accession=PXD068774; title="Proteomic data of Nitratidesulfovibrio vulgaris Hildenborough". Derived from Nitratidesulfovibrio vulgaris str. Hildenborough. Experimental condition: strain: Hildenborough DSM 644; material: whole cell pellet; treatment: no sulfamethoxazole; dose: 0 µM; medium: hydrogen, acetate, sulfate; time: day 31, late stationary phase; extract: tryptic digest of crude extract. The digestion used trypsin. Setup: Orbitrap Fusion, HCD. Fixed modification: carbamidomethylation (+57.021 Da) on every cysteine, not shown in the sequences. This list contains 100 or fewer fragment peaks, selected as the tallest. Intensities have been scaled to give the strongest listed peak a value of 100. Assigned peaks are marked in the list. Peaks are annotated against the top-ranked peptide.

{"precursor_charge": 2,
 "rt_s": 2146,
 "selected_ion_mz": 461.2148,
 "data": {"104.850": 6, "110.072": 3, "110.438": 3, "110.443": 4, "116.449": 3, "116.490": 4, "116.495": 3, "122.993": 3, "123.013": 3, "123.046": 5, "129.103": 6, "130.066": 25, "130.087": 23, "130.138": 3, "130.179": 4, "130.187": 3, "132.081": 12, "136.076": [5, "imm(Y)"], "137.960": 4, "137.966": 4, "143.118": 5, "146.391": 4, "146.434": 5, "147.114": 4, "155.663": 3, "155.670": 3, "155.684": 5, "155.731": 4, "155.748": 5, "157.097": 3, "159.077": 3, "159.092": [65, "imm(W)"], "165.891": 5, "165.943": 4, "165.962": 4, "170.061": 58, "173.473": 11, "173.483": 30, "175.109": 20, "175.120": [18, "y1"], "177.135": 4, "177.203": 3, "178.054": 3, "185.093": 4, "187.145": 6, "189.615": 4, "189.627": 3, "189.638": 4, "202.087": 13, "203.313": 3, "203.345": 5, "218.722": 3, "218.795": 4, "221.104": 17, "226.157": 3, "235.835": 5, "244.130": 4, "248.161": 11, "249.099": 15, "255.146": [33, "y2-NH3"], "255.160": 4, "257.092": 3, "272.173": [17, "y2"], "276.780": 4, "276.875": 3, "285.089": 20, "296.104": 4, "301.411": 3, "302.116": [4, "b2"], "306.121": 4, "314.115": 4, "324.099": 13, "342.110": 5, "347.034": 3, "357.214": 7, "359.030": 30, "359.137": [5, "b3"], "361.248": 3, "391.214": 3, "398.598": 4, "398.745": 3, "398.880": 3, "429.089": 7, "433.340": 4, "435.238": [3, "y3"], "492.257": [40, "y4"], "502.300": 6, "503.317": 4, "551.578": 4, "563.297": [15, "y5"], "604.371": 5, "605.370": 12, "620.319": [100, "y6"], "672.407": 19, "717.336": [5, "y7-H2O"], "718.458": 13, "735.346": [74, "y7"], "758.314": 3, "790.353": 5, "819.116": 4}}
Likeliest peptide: WDGAGYPR - 99%
Modified residues: none; Theoretical neutral mass: 920.4141 Da; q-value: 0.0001; Observed mass: 920.415 Da; Residues whose order the peaks leave open: none